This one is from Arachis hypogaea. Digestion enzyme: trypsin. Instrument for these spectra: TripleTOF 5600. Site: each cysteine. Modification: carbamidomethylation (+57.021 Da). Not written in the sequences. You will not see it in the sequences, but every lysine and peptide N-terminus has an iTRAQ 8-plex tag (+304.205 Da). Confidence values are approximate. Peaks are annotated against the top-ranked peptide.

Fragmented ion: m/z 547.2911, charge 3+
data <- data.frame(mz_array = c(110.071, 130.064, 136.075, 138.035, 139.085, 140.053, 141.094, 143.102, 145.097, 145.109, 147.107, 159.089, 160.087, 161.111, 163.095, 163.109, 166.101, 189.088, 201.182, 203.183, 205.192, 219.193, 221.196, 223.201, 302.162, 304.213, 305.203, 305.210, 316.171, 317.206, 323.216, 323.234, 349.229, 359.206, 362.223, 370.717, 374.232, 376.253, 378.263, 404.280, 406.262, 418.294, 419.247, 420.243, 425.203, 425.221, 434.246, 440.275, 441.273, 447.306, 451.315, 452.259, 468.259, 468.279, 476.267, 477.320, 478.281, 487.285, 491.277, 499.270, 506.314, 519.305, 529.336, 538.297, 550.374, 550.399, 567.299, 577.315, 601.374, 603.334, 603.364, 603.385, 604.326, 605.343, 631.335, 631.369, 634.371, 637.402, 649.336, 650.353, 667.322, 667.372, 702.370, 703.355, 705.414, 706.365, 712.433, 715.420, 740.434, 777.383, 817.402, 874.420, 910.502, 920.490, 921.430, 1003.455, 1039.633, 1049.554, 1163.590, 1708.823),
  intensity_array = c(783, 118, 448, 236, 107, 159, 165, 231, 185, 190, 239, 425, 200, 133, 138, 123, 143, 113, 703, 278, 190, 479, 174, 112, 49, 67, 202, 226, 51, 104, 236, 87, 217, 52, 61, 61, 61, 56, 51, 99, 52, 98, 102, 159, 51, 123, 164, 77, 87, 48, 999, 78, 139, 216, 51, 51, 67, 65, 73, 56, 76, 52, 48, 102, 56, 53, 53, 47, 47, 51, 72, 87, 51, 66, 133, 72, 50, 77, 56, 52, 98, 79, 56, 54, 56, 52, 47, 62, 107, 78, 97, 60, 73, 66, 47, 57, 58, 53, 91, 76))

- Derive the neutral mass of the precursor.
  The calculation (m/z − 1.00728) × 3 returns 1638.851 Da.

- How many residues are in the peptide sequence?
  Peptide length = 8 residues.

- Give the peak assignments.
  y1 +K at 451.32, y2 +W at 637.40, b1 +Y at 468.28, b2 +Y at 631.34, b3 +A at 702.37, b4 +D at 817.40, b5 +G at 874.42, b6 +E at 1003.46, y5-H2O at 920.49, a1 at 440.28, a2 at 603.33, imm(Y) at 136.08, imm(W) at 159.09, intact tag at 305.21

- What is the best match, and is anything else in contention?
  YYADGEWK
Probability correct: 99%

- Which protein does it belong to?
  NADP-dependent glyceraldehyde-3-phosphate dehydrogenase (Ahy_A01g001353, A0A445ENB5), residues 18 to 25; it is shared, with other genes numbering 1.